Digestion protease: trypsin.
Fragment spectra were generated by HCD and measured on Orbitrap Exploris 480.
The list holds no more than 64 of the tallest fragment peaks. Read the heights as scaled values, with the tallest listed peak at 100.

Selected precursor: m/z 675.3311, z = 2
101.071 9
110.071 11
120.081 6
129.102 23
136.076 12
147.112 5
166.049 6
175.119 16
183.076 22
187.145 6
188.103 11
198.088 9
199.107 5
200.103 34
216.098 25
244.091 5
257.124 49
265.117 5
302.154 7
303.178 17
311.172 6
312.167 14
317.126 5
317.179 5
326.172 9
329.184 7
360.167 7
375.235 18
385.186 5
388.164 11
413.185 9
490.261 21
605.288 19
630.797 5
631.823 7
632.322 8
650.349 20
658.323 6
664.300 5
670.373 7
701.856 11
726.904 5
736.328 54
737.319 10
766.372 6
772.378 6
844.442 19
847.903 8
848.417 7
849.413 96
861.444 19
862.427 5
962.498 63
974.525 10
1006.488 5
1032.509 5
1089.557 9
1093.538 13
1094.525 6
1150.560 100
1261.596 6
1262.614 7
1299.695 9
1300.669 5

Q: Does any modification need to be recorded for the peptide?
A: Negative.

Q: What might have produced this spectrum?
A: {"AQGMILMDDSLR": "99%"}

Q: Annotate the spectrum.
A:
1150.56: y10
849.41: y7
962.50: y8
736.33: y6
257.12: b3
200.10: b2
183.08: b2-NH3
490.26: y4
605.29: y5
375.24: y3
175.12: y1
1093.54: y9
388.16: b4
101.07: Q immonium
360.17: a4
302.15: internal GMI
1261.60: y11-NH3
317.13: internal QGM